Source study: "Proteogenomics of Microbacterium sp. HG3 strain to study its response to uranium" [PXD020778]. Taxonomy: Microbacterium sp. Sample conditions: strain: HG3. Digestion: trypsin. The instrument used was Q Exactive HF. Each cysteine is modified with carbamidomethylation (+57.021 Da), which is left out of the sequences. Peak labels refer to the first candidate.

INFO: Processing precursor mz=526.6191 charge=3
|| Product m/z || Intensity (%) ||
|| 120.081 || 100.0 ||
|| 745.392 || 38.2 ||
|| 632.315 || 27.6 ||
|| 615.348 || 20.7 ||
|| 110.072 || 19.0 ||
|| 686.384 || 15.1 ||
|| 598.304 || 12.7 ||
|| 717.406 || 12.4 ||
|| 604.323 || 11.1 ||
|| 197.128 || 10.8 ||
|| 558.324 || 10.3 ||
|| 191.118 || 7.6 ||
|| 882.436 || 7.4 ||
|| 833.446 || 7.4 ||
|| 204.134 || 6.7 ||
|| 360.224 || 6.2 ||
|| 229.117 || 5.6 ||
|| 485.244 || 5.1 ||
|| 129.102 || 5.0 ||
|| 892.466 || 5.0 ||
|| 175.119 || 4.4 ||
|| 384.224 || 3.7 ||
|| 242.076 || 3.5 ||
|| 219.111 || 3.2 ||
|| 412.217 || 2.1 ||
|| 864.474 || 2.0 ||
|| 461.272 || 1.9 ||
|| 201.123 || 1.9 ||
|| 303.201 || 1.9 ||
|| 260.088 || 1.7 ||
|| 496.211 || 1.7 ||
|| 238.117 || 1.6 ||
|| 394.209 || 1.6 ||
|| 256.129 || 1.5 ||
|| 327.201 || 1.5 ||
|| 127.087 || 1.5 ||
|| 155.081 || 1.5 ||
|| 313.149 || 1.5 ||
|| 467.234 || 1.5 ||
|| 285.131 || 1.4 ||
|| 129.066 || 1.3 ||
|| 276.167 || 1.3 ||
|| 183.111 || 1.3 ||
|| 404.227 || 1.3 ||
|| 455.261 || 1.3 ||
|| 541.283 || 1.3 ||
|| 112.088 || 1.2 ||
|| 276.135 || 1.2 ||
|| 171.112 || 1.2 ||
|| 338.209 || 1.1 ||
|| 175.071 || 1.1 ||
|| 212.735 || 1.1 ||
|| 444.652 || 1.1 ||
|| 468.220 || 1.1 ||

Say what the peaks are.
112.088 -> imm(R-NH3), 120.081 -> imm(F), 127.087 -> internal-GP-CO, 129.066 -> internal-AG, 129.102 -> y1-H2O, 155.081 -> internal-GP, 191.118 -> internal-FA-CO, 204.134 -> y2, 219.111 -> internal-FA, 238.117 -> internal-GPT-H2O, 256.129 -> internal-GPT, 276.135 -> internal-FAG, 303.201 -> y3, 313.149 -> internal-GPTG, 360.224 -> y4, 412.217 -> internal-PTGVG, 461.272 -> y5, 467.234 -> b5-H2O, 468.220 -> b5-NH3, 485.244 -> b5, 558.324 -> y6, 604.323 -> a6, 615.348 -> y7, 632.315 -> b6, 686.384 -> y8, 717.406 -> a7, 745.392 -> b7, 833.446 -> y9, 864.474 -> a8, 892.466 -> b8

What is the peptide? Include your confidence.
* RPSGSFIFAGPTGVGK (0.99)

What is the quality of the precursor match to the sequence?
Compared with the calculated m/z (526.6193), the error amounts to -0.4 ppm.

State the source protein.
NDP-hexose 4-ketoreductase (NS220_05390, A0A147EZZ6, Microbacterium testaceum), residues 545 to 560 (shared; other genes: 5).